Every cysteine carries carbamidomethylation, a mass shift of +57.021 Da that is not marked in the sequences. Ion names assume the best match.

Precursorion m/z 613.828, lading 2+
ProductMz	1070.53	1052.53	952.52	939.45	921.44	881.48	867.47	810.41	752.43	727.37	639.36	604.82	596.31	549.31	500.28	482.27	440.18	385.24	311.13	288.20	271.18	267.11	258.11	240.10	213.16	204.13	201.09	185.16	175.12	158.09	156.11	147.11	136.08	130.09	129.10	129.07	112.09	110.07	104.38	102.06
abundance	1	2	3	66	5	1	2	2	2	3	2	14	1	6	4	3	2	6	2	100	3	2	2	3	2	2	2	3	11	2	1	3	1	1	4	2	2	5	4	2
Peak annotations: y1 +R 175.12, y2 +L 288.20, y4 +PD 500.28, y6^2+ +IR 385.24, y9^2+ +QAE 549.31, b2 +EQ 258.11, b6 727.37, b8 +PD 939.45, b9 +L 1052.53, y1-17 158.09, y2-17 271.18, y4-18 482.27, y5-17 639.36, y6-17 752.43, y7-17 881.48, y8-17 952.52, b2-18 240.10, b3-18 311.13, b4-18 440.18, b8-18 921.44, a1 102.06, precursor-18^2+ 604.82, int. AE 201.09, imm. R-17 112.09
Proposed peptide: EQAEIRPDLR - 0.99
Modifications: none | Molecular formula: C51H87N17O18 | Calculated mass: 1225.6415 Da | Protein: non-specific serine/threonine protein kinase (Mp_3g04270, A0AAF6AXB7) | Protein positions: 316-325 | Species: Marchantia polymorpha | Measured neutral mass: 1225.641 Da

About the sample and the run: The sample under study is from Marchantia polymorpha. Proteins were digested with trypsin. Instrument: Q Exactive Plus, HCD.